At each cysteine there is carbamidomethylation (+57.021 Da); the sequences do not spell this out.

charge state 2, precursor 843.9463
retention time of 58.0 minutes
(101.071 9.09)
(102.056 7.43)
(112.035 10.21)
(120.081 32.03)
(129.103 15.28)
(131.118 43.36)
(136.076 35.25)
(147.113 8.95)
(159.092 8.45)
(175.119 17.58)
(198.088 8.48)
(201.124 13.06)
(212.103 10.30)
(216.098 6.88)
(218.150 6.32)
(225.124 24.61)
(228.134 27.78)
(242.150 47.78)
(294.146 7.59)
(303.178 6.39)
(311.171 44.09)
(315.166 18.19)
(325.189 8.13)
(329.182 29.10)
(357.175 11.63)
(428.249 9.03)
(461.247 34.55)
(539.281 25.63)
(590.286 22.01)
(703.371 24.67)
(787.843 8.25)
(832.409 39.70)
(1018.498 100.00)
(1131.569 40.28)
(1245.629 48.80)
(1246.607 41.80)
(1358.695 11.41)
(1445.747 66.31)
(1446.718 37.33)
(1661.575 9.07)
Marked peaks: [(175.119, "y1+"), (303.178, "y3+"), (461.247, "y5+"), (590.286, "y6+"), (703.371, "y7+"), (832.409, "y8+"), (1018.498, "y9+"), (1131.569, "y10+"), (1245.629, "y11+"), (1358.695, "y12+"), (1445.747, "y13+"), (242.150, "b2+"), (329.182, "b3+"), (225.124, "b2-NH3+"), (311.171, "b3-H2O+"), (539.281, "b5-NH3+"), (198.088, "int(QS-H2O)"), (201.124, "int(SL)"), (216.098, "int(QS)"), (228.134, "int(LN)"), (315.166, "int(SLN)"), (428.249, "int(SLNI)"), (101.071, "imm(Q)"), (102.056, "imm(E)"), (159.092, "imm(W)")]
Best hit: IQSLNIWELEGTGAR [near certain]
Mods: none
Chemical formula: C74H119N21O24
Error: +2.6 ppm
Share of listed intensity explained: 71%
Cleavages seen: 11 of 14
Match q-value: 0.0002
From protein: Fe-hydrogenase (TPE_2309, S6A1L8)
Protein positions: 158-172

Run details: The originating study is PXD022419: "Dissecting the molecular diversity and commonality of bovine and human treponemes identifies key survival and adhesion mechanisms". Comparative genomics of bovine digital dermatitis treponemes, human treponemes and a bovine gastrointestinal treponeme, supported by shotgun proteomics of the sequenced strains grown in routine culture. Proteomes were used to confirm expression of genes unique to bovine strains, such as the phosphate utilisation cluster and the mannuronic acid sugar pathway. The sample: organism: Treponema pedis; material: cell pellet. Digested with trypsin. The measurements were made on Q Exactive.